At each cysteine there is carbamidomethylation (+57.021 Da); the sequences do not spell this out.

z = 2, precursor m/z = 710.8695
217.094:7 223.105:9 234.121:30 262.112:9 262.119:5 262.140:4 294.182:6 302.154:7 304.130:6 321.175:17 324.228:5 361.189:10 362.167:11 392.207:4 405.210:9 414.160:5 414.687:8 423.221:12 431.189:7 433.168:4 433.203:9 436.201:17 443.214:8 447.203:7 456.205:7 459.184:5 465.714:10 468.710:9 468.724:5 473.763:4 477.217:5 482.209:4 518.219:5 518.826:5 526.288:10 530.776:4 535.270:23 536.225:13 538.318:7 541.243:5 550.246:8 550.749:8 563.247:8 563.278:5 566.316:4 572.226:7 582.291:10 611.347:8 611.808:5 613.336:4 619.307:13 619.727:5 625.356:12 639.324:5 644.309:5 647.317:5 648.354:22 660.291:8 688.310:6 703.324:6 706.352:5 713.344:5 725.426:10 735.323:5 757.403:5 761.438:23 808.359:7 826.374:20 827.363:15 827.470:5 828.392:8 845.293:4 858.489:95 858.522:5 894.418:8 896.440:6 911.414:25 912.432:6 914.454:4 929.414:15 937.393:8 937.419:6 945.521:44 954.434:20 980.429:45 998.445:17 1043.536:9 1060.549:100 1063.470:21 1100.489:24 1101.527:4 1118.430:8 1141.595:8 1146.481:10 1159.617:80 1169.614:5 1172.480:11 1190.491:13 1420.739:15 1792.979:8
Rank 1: NFVDSPIIVDSSK
Posterior probability: 99%
Chemical formula: C63H101N15O22 | Monoisotopic mass: 1419.7246 Da | Explained intensity: 43% | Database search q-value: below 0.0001 | Neutral mass: 1419.724 Da
Assigned peaks:
321.18	y3
436.20	y4
535.27	y5
648.35	y6
761.44	y7
858.49	y8
945.52	y9
1060.55	y10
530.78	y10^2+
1159.62	y11
262.12	b2
361.19	b3
563.25	b5
660.29	b6
459.18	b4-NH3
234.12	a2
324.23	int(PII)
362.17	int(FVD)
538.32	int(PIIVD)
625.36	int(PIIVDS)

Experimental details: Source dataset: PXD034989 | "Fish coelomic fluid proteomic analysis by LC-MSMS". Digested with trypsin. The instrument used was timsTOF Pro.